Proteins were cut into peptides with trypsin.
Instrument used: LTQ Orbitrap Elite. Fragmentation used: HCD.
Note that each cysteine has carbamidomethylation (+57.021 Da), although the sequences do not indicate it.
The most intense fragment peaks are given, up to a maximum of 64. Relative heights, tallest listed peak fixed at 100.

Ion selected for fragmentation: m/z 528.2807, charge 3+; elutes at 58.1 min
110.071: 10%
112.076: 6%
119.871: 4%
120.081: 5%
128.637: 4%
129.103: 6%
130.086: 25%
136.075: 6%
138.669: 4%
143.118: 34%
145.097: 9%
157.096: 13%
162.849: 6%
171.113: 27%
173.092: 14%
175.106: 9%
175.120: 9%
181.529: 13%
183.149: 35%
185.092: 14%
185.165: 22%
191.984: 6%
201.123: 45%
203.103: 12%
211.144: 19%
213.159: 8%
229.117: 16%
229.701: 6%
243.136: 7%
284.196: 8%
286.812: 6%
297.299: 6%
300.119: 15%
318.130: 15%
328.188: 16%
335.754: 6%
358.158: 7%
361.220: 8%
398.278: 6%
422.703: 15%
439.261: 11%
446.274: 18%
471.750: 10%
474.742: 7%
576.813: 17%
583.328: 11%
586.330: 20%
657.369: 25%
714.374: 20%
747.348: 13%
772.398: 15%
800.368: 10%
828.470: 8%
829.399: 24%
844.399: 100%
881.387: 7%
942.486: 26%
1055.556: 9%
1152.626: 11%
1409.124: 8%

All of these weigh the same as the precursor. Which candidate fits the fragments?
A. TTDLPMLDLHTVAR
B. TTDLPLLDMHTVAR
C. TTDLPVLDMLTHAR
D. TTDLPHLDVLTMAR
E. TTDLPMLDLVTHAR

Option B.

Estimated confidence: 0.99
Assigned peaks: {"175.120": "y1 +R", "446.274": "y4 +TVA", "583.328": "y5 +H", "714.374": "y6 +M", "829.399": "y7 +D", "942.486": "y8 +L", "471.750": "y8 2+", "1055.556": "y9 +L", "1152.626": "y10 +P", "576.813": "y10 2+", "203.103": "b2 +TT", "318.130": "b3 +D", "185.092": "b2-H2O", "300.119": "b3-H2O", "175.106": "a2", "110.071": "Imm-H"}